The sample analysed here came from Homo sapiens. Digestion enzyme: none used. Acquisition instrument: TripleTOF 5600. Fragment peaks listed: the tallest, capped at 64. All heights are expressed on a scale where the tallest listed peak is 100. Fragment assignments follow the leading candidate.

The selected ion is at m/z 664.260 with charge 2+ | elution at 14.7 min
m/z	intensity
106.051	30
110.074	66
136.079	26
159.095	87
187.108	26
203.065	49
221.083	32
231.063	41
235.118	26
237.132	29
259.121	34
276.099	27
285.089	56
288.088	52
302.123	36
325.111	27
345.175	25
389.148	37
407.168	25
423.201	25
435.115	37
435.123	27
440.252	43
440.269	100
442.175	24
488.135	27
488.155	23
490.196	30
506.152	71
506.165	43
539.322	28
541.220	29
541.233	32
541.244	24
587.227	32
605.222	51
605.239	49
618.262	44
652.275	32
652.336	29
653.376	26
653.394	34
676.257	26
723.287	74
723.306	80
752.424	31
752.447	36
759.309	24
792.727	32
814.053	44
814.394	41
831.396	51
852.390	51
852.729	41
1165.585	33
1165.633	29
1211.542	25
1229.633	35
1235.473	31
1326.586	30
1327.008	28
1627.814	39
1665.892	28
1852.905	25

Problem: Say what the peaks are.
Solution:
y(1) +S	106.05
y(7)	723.29
b(2) +DD	231.06
b(3) +G	288.09
b(4) +M[Oxidation]	435.12
b(5) +A	506.15
b(6) +V	605.22
b(7) +A	676.26
y(3)-18	389.15
b(5)-18	488.14
b(6)-64	541.22
b(8)-18	759.31
a(2)	203.07
internal GM[Oxidation]A	276.10

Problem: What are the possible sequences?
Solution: DDGM[Oxidation]AVATGSWDS
How sure: secure

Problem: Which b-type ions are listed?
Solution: b2, b3, b4, b5, b6 and b7.

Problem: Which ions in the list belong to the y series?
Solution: y1 and y7.